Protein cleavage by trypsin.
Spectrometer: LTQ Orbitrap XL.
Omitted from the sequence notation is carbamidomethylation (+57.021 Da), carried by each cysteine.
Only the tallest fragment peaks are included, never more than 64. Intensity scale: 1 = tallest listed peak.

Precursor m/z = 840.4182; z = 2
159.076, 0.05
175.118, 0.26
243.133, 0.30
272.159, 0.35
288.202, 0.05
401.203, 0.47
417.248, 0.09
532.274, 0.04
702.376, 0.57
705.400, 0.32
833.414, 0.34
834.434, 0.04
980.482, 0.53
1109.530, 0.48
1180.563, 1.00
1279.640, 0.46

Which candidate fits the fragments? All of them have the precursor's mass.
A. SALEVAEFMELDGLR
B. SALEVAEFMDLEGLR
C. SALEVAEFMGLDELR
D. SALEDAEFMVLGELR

C
The matched b and y ions number 11 for A, 11 for B, 13 for C and 7 for D.

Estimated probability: 99%
Annotation:
| m/z | ion |
|---|---|
| 159.076 | b2 |
| 175.118 | y1 |
| 243.133 | internal LE |
| 272.159 | b3 |
| 288.202 | y2 |
| 401.203 | b4 |
| 417.248 | y3 |
| 532.274 | y4 |
| 702.376 | y6 |
| 833.414 | y7 |
| 980.482 | y8 |
| 1109.530 | y9 |
| 1180.563 | y10 |
| 1279.640 | y11 |